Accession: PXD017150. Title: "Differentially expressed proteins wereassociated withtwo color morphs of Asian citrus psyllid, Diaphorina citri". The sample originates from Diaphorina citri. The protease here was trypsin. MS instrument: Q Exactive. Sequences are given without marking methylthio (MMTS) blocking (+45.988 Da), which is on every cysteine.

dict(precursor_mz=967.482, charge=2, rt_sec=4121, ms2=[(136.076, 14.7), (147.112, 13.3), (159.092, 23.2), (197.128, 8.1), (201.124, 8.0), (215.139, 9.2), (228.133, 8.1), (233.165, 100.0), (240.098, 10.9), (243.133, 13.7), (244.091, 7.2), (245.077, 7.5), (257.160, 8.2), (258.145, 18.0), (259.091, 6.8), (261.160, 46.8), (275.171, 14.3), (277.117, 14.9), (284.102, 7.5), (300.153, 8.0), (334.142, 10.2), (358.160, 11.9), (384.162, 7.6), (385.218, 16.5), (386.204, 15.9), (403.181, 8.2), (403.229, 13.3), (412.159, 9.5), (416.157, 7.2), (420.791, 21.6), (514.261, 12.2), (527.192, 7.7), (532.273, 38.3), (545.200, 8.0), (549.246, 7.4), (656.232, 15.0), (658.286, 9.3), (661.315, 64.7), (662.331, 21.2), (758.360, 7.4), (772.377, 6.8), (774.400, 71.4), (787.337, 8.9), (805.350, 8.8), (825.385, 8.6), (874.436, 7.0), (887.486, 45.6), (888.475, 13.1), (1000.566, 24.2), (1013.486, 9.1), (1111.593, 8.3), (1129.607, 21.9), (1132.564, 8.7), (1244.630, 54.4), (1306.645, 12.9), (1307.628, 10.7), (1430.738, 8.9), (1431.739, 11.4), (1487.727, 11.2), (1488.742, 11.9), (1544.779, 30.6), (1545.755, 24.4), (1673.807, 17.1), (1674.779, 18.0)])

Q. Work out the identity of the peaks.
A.
ion	m/z
y1	147.11
y2	275.17
y3	403.23
y4	532.27
y5	661.32
y6	774.40
y7	887.49
y8	1000.57
y9	1129.61
y10	1244.63
y12	1487.73
y14	1673.81
b2	261.16
b7	805.35
y2-H2O	257.16
y2-NH3	258.15
y3-H2O	385.22
y3-NH3	386.20
y4-H2O	514.26
y9-H2O	1111.59
b7-H2O	787.34
a2	233.17
int(EL-CO)	215.14
int(EL)	243.13
int(EGG)	244.09
int(DE)	245.08
int(EE)	259.09
int(FE)	277.12
int(FEG)	334.14
int(DEL)	358.16
int(GGWD)	416.16
W immonium	159.09
y12 13C	1488.74

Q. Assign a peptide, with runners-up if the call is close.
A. LFEGGWDELILEEQQK, 99%

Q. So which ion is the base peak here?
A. The signal at m/z 233.165 corresponds to a2, namely the first 2 residues (LF), charge 1+, minus CO.

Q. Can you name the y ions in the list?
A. y1, y2, y3, y4, y5, y6, y7, y8, y9, y10, y12 and y14.